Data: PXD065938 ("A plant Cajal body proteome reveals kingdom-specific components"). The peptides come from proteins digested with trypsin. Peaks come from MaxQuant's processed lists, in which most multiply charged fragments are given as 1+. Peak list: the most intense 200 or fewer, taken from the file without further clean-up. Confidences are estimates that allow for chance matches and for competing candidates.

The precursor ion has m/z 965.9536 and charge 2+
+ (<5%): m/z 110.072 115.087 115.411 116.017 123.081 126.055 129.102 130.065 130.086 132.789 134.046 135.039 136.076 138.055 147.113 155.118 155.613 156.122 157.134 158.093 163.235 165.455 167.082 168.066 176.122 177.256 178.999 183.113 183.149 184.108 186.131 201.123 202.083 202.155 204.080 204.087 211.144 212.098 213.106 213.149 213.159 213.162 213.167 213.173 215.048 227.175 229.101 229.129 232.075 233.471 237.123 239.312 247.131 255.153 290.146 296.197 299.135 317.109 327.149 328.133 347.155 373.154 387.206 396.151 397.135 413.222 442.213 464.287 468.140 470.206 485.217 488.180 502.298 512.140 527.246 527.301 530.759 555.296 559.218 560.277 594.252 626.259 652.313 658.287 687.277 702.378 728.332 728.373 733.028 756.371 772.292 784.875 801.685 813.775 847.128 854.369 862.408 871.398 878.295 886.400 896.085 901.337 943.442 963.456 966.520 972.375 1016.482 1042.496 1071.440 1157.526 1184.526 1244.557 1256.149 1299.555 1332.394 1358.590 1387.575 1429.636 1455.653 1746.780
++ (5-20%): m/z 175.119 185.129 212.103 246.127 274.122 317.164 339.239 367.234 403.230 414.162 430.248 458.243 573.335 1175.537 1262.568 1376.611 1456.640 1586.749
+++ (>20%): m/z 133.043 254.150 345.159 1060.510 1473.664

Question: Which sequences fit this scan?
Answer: IAC[+57.0215]LPNSDPTC[+57.0215]EAVLDR (0.99)

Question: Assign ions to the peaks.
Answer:
133.043  imm C(cam)
134.046  imm C(cam) isotope
157.134  a2
158.093  y1-NH3
175.119  y1
176.122  y1 isotope
183.149  int. LP-CO
184.108  int. PN-CO
185.129  b2
186.131  b2 isotope
202.083  int. NS
204.080  int. AC[+57.0215]-CO
211.144  int. LP
212.103  int. PN
213.106  int. PN isotope
213.159  int. VL
232.075  int. AC[+57.0215]
246.127  int. C[+57.0215]L-CO
247.131  int. C[+57.0215]L-CO isotope
274.122  int. C[+57.0215]L
290.146  y2
299.135  int. PNS
317.109  int. NSD
317.164  a3
327.149  b3-H2O
345.159  b3
403.230  y3
414.162  int. PNSD
430.248  a4
442.213  int. AC[+57.0215]LP
458.243  b4
485.217  int. C[+57.0215]LPN
488.180  int. PTC[+57.0215]E
502.298  y4
527.301  a5
530.759  y9++
555.296  b5
559.218  int. PTC[+57.0215]EA
573.335  y5
652.313  b6-NH3
658.287  int. PTC[+57.0215]EAV
702.378  y6
728.332  y13-H2O++
728.373  a7
756.371  b7
784.875  y14-H2O++
854.369  b8-NH3
862.408  y7
871.398  b8
963.456  y8
1042.496  y9-H2O
1060.510  y9
1157.526  y10-H2O
1175.537  y10
1244.557  y11-H2O
1262.568  y11
1376.611  y12
1455.653  y13-H2O
1456.640  y13-NH3
1473.664  y13
1586.749  y14
1746.780  y15

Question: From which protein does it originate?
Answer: glucan endo-1,3-beta-D-glucosidase (LOC104218537, A0A1U7VY96, Nicotiana sylvestris), residues 199 to 215 (other genes whose proteins hold it: 1).

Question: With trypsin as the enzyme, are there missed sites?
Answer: Zero missed sites.